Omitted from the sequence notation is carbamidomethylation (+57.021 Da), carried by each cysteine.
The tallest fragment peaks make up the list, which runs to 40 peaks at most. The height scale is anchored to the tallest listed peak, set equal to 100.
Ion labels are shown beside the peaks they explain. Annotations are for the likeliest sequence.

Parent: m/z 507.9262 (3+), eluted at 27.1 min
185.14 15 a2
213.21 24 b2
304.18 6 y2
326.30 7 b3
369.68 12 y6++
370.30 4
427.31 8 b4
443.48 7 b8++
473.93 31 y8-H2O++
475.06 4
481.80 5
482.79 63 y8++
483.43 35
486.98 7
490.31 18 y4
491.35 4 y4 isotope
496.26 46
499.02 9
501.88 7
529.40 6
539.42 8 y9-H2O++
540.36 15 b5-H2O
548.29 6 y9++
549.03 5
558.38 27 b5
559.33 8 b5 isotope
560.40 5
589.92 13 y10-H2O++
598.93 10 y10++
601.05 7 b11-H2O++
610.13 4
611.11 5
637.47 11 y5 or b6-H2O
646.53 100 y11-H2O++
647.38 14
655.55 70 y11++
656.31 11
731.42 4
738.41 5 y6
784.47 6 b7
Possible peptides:
  VILTMPETM[Oxidation]SVER	very strong
Modified residues: oxidation on M9 | Elemental formula: C64H112N16O22S2 | Matched intensity: 74% | Cleavages seen: 8 of 12 | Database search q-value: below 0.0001 | Neutral mass: 1520.757 Da

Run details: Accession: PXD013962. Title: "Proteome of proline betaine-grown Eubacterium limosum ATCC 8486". Derived from Eubacterium limosum. Sample conditions: strain: ATCC 8486; material: cells; medium: defined medium with 50 mM proline betaine; treatment: growth substrate proline betaine. Proteins were subjected to digestion with trypsin. The data come from Orbitrap Fusion. Low-resolution MS/MS; allow 0.5 m/z on fragment masses.